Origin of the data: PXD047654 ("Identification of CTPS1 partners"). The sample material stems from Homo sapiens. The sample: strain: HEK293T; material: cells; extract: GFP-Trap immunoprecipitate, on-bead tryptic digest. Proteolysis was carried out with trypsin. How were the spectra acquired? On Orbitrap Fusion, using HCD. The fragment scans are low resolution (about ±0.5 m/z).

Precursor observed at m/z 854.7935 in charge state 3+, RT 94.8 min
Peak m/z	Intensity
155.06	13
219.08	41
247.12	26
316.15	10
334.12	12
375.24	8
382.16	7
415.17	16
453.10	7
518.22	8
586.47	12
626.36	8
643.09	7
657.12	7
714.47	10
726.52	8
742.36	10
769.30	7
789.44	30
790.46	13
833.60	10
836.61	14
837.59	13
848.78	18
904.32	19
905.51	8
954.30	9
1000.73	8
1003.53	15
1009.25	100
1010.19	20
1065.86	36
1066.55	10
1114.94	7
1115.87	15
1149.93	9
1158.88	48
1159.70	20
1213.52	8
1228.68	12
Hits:
  M[Oxidation]VSVLPIFRSENAVVDGPFLVEK [0.90]
PTMs: oxidation on M1; Molecular formula: C117H188N28O34S; Calculated monoisotopic mass: 2561.3563 Da; Precursor mass error: +0.9 ppm; Explained intensity: 63%; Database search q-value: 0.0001; Protein's organism: Homo sapiens; Observed mass: 2561.359 Da; Order not shown by the fragments: M1-V2, P6-V14, V15-D16, G17-L20, V21-K23
Marked peaks:
- 375.24: y3
- 789.44: y7
- 1003.53: y9
- 1009.25: y18(2+)
- 1065.86: y19(2+)
- 1114.94: y20(2+)
- 1158.88: y21(2+)
- 247.12: b2
- 334.12: b3
- 714.47: y6-H2O
- 316.15: b3-H2O
- 415.17: b4-H2O
- 219.08: a2
- 518.22: a5
- 904.32: y8 or y16(2+)
- 848.78: parent-H2O(3+)
- 790.46: y7 M+1